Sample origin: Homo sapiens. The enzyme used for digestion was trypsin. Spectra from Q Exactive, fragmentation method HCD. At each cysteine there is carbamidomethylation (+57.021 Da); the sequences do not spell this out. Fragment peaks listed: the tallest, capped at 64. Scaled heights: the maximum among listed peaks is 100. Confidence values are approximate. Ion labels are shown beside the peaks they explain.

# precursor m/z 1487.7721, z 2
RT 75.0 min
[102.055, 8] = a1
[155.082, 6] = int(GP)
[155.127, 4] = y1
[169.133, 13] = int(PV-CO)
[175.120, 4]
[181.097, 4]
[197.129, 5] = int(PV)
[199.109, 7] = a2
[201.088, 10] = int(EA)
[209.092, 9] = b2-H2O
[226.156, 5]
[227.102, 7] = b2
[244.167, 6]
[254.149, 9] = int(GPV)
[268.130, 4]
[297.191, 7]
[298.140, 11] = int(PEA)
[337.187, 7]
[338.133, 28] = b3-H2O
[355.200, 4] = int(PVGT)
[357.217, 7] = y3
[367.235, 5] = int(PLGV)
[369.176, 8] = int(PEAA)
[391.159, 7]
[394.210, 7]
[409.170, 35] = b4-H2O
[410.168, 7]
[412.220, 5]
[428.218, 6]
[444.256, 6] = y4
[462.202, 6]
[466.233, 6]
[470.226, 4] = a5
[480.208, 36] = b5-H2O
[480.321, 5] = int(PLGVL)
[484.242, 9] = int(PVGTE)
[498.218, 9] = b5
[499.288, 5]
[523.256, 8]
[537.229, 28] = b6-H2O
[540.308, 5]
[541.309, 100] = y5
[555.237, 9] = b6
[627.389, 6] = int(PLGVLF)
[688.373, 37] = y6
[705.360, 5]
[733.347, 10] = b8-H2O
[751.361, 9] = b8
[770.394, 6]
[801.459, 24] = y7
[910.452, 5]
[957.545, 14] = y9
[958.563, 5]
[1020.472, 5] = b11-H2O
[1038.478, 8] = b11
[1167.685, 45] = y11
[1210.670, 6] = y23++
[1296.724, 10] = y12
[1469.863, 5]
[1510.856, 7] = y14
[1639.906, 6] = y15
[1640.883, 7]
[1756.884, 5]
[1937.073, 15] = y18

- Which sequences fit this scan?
  EPEAAGPVGTEPTVETLEPLGVLFPSTTK[Label:13C(6)15N(2)]
Confidence: 99%

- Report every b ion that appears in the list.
  b2, b5, b6, b8 and b11.

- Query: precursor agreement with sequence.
  With a calculated m/z of 1487.7730, the error comes to -0.6 ppm.